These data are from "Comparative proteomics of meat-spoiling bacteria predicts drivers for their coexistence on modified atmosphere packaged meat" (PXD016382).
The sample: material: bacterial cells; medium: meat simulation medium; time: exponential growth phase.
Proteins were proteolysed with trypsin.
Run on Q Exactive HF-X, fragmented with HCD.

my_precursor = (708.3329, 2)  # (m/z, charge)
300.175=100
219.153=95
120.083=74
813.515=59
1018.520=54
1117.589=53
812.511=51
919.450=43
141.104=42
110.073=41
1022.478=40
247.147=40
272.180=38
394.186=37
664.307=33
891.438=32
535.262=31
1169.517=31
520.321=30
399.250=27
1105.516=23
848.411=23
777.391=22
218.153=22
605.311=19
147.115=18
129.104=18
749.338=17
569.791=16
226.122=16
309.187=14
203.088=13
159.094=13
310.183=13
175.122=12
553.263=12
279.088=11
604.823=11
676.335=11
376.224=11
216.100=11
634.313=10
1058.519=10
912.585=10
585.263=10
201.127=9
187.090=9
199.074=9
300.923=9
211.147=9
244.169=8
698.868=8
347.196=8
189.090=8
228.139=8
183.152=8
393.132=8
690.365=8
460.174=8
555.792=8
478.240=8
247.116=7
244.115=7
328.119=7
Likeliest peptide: FVM[+15.9949]MNIEGMEAK
Certainty: 0.99
Mods: oxidation on M3; Theoretical neutral mass: 1414.6295 Da; Intensity explained: 40%; Protein match: Valine--tRNA ligase (valS, A0A291C1F8); Position in protein: 583-594; Taxon: Brochothrix thermosphacta; Neutral mass: 1414.651 Da; Stretches of unproven order: F1-V2
Marked peaks:
a2	219.153
immonium F	120.083
y9	1022.478
b2	247.147
b3	394.186
y6	664.307
y8	891.438
y5	535.262
y10	1169.517
y10-64	1105.516
y7	777.391
y2	218.153
y1	147.115
y1-18	129.104
y10-64^2	553.263
precursor-64^2	676.335
y10^2	585.263
y2-17	201.127
y3	347.196
M[+15.9949]MN internal	393.132
y4	478.240
Likely also present: IWVVAVDEETQK, 2+, precursor 708.88. Ions: b2 300.175, y3 376.224, y5 634.313, y6 749.338, y7 848.411, y8 919.450, y9 1018.520, y10 1117.589